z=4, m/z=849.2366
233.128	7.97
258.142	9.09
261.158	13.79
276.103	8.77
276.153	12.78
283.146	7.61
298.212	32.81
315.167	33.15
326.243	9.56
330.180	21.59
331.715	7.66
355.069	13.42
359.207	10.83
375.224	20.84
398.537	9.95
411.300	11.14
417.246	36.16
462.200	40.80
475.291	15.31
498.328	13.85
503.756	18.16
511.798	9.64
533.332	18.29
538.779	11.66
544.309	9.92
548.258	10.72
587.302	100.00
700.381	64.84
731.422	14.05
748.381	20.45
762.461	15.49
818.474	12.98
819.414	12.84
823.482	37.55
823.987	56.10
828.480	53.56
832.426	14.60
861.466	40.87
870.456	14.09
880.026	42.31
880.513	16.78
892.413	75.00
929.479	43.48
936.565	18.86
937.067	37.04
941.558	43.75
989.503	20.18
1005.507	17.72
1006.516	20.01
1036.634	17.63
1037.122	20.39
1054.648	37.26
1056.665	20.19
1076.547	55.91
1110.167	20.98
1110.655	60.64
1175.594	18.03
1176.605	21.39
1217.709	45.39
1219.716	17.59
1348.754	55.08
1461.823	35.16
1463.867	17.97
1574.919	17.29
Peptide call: SVQM[+15.9949]PYLGLAVFSLLLALIMYLLKLPDVEK (prob. 50%); SVQM[+15.9949]PYLGLAVFSLILALIMYLLKLPDVEK (prob. 50%)
Measured neutral mass: 3392.917 Da
Peak identities for the first candidate: 258.142 y2-18 | 276.153 y2 | 298.212 int LLA | 315.167 b3 | 375.224 y3 | 462.200 b4 | 544.309 int PYLGL | 587.302 y5 | 700.381 y6 | 731.422 y12^2 | 823.482 y14^2 | 823.987 y14^2 isotope | 828.480 y7 | 880.026 y15^2 | 892.413 b8 | 936.565 y16^2 | 937.067 y16^2 isotope | 941.558 y8 | 1005.507 b9 | 1006.516 b9 isotope | 1036.634 y18^2 | 1054.648 y9 | 1076.547 b10 | 1110.167 y19^2 | 1175.594 b11 | 1176.605 b11 isotope | 1217.709 y10 | 1348.754 y11 | 1461.823 y12 | 1574.919 y13

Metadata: Sample details: organism: Helicobacter pylori. Digest: trypsin.